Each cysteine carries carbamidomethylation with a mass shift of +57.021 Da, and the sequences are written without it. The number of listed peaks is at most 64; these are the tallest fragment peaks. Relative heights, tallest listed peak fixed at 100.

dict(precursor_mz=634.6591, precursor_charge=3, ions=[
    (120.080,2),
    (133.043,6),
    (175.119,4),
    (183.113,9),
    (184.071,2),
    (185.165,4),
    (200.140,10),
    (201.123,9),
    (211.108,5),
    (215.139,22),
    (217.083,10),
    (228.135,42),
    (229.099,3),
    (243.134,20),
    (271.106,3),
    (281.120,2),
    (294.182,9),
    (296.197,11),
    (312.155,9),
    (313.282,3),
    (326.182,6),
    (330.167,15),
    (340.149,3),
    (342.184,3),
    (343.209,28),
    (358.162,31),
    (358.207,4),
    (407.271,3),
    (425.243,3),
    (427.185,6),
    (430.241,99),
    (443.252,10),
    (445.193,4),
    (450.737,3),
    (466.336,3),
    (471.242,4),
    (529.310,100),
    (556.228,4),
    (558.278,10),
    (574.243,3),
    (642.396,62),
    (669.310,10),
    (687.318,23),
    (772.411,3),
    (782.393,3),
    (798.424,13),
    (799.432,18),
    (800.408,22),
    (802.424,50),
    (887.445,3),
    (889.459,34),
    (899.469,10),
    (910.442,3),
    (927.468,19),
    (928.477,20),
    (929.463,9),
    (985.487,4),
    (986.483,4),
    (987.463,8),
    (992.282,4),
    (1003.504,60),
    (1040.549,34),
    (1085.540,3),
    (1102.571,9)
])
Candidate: LEDISELVNSCLVSPAR (99%)
Elemental formula: C80H136N22O29S | Calculated mass: 1900.9564 Da | Precursor mass error: -0.5 ppm | Explained intensity: 72% | Bond coverage: 14 of 16 | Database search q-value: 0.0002 | Precursor neutral mass: 1900.955 Da
Annotation:
175.119,y1
343.209,y3
430.241,y4
529.310,y5
642.396,y6
802.424,y7
889.459,y8
1003.504,y9
1102.571,y10
243.134,b2
358.162,b3
471.242,b4
558.278,b5
687.318,b6
800.408,b7
899.469,b8
326.182,y3-NH3
985.487,y9-H2O
986.483,y9-NH3
1085.540,y10-NH3
340.149,b3-H2O
669.310,b6-H2O
782.393,b7-H2O
215.139,a2
330.167,a3
443.252,a4
772.411,a7
183.113,int IS-H2O
201.123,int IS
217.083,int SE
445.193,int EDIS
133.043,immonium C(cam)

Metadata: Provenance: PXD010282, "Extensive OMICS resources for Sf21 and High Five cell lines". The study covers Spodoptera frugiperda and Trichoplusia ni. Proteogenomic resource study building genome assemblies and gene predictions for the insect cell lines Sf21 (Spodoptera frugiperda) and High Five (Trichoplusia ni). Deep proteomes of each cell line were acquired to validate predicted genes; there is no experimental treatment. Sample conditions: strain: High Five; material: cells; extract: tryptic peptides, high pH reversed-phase prefractionated; method: MaxQuant Andromeda peak list, HCD FTMS. Protease for the digest: trypsin. Fragment m/z values are singly charged equivalents where a charge could be assigned, and as recorded otherwise.